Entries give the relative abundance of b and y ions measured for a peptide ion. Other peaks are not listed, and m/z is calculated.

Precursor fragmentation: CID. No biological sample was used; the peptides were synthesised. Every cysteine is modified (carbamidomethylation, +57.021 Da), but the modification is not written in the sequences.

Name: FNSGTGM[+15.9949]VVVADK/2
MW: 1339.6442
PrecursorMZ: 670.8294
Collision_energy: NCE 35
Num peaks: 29
262.119 441 b2
262.140 441 y2
315.695 1 y6++
333.177 481 y3
349.151 105 b3
389.212 29 y7++
406.172 20 b4
417.723 1 y8++
432.245 561 y4
468.247 18 y9++
496.758 15 y10++
507.220 63 b5
531.314 641 y5
540.274 315 y11++
564.241 17 b6
597.295 131 y12++
630.382 267 y6
711.277 22 b7
777.417 59 y7
810.345 49 b8
834.439 522 y8
909.413 157 b9
935.487 166 y9
992.508 455 y10
1008.482 285 b10
1079.519 999 b11
1079.540 999 y11
1193.583 32 y12
1194.546 127 b12

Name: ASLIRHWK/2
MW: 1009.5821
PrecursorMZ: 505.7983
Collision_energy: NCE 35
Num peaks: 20
147.113 25 y1
159.076 155 b2
271.176 16 b5++
272.160 63 b3
313.680 8 y4++
333.192 354 y2
339.706 51 b6++
370.222 78 y5++
385.245 34 b4
426.764 346 y6++
432.746 484 b7++
470.251 471 y3
470.280 471 y7++
541.346 265 b5
626.352 253 y4
678.405 999 b6
739.436 225 y5
852.520 94 y6
864.484 501 b7
939.552 13 y7

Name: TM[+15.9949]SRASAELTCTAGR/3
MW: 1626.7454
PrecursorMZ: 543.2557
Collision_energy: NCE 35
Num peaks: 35
175.119 76 y1
232.140 155 y2
249.090 42 b2
282.632 136 y5++
303.178 228 y3
325.650 39 b6++
333.155 287 y6++
361.169 72 b7++
389.697 196 y7++
404.225 610 y4
425.690 560 b8++
454.219 66 y8++
482.232 775 b9++
492.223 213 b4
532.756 999 b10++
533.253 999 y10++
564.256 961 y5
568.772 109 y11++
612.771 175 b11++
646.822 47 y12++
650.293 100 b6
665.304 784 y6
690.338 454 y13++
698.813 241 b13++
721.330 597 b7
727.324 166 b14++
763.856 466 y14++
778.388 182 y7
850.372 439 b8
907.430 173 y8
963.456 200 b9
978.467 17 y9
1064.504 67 b10
1065.499 29 y10
1136.536 4 y11

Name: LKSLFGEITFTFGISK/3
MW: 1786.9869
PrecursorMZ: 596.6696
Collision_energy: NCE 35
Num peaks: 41
174.118 5 y3++
234.145 105 y2
242.186 71 b2
276.163 78 y5++
295.189 17 b5++
326.687 56 y6++
329.218 26 b3
347.229 86 y3
388.221 61 b7++
400.221 309 y7++
404.250 321 y4
442.302 164 b4
444.763 344 b8++
450.745 455 y8++
495.287 414 b9++
507.287 284 y9++
551.319 605 y5
571.808 175 y10++
589.371 179 b5
600.319 4 y11++
619.345 229 b11++
646.392 68 b6
652.366 844 y6
673.853 88 y12++
692.879 150 b12++
721.390 215 b13++
730.395 49 y13++
773.911 192 y14++
775.435 417 b7
777.932 322 b14++
799.435 999 y7
821.448 168 b15++
888.519 378 b8
900.483 586 y8
989.567 176 b9
1013.567 62 y9
1136.635 24 b10
1199.631 7 y11
1237.683 3 b11
1441.773 14 b13
1459.783 3 y13

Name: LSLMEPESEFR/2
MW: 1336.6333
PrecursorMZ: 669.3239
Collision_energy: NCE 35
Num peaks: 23
201.123 7 b2
314.207 59 b3
322.187 33 y2
334.156 4 y5++
382.682 9 y6++
445.248 44 b4
447.204 7 y7++
451.230 15 y3
512.724 16 y8++
538.262 44 y4
569.266 233 y9++
574.291 195 b5
612.782 32 y10++
671.343 1 b6
764.357 999 y6
800.386 13 b7
887.418 7 b8
893.400 435 y7
1016.461 22 b9
1024.440 221 y8
1137.525 50 y9
1163.529 10 b10
1224.557 14 y10